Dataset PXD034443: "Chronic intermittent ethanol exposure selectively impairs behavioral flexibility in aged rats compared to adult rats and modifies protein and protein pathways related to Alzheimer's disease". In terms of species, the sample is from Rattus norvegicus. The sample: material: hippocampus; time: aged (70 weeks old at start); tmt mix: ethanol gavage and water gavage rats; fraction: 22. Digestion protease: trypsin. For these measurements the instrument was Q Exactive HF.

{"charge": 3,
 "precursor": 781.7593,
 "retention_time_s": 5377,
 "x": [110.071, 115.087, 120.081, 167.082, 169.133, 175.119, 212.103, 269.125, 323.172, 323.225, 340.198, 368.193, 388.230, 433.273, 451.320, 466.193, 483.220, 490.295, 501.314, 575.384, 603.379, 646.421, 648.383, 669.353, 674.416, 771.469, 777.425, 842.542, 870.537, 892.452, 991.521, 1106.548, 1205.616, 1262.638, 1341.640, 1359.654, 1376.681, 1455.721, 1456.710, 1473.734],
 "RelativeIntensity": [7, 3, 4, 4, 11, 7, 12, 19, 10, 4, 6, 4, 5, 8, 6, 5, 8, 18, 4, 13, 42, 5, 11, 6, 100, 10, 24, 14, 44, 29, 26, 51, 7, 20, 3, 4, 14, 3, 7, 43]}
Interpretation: [TMTpro]-QGLAPVPNGVDVDEFINVR
P(correct): 99%
Modified residues: a TMTpro tag on the N-terminus | Molecular formula: C98[13C]7H168N26[15N]2O32 | Error: +0.2 ppm | Bond coverage: 17 of 18 | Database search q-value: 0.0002 | Residues the ladder does not order: N17-V18
Assignments: 175.12 is y1 | 388.23 is y3 | 501.31 is y4 | 648.38 is y5 | 777.43 is y6 | 892.45 is y7 | 991.52 is y8 | 1106.55 is y9 | 1205.62 is y10 | 1262.64 is y11 | 1376.68 is y12 | 1473.73 is y13 | 433.27 is b1 | 490.30 is b2 | 603.38 is b3 | 674.42 is b4 | 771.47 is b5 | 870.54 is b6 | 1359.65 is y12-NH3 | 1455.72 is y13-H2O | 1456.71 is y13-NH3 | 575.38 is a3 | 646.42 is a4 | 842.54 is a6 | 212.10 is int(PN) | 269.13 is int(PNG) | 368.19 is int(VPNG) | 483.22 is int(PNGVD) | 120.08 is imm F